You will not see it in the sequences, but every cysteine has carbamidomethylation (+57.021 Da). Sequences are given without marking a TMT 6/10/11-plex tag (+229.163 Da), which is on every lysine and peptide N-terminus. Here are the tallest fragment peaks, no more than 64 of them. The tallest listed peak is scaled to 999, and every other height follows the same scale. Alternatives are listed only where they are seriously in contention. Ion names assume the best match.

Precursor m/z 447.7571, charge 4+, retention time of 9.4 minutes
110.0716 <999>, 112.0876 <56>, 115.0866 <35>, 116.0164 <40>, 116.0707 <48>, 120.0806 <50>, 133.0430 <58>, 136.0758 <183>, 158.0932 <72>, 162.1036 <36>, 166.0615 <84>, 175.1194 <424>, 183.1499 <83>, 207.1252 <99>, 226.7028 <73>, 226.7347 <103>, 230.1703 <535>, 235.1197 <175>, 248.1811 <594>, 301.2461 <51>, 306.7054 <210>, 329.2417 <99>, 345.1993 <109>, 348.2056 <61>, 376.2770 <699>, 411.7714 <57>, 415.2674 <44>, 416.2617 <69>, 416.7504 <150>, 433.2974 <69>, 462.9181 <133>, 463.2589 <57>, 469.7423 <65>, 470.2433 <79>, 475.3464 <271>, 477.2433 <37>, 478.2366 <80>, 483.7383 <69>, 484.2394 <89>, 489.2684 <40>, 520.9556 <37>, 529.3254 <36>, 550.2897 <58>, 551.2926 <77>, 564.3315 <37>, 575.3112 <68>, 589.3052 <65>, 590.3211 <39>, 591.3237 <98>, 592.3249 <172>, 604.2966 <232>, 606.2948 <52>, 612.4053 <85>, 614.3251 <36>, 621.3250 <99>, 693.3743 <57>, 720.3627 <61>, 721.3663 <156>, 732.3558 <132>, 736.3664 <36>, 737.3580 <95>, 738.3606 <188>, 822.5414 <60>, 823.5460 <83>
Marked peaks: imm(H) = 110.0716, imm(C(cam)) = 133.0430, whole tag = 230.1703, a1 = 301.2461, y3++ = 306.7054, b1 = 329.2417, internal HPL = 348.2056, y1 = 376.2770, y5++ = 411.7714, y2 = 475.3464, b6++ = 483.7383, b2 = 489.2684, b3 = 604.2966, y3 = 612.4053, b4 = 732.3558, y5 = 822.5414
Assignment: VCDQPHPLHVK, probability 90%
Modified residues: only the fixed ones | Explained intensity: 44% | Bonds covered: 8 of 10 | Species: Arabidopsis thaliana | Precursor neutral mass: 1786.999 Da | Order not shown by the fragments: P5-H6, P7-L8

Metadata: The sample material stems from Arabidopsis thaliana. Sample conditions: material: whole seedlings. The sample was digested using trypsin. Data were collected with HCD fragmentation on Q Exactive.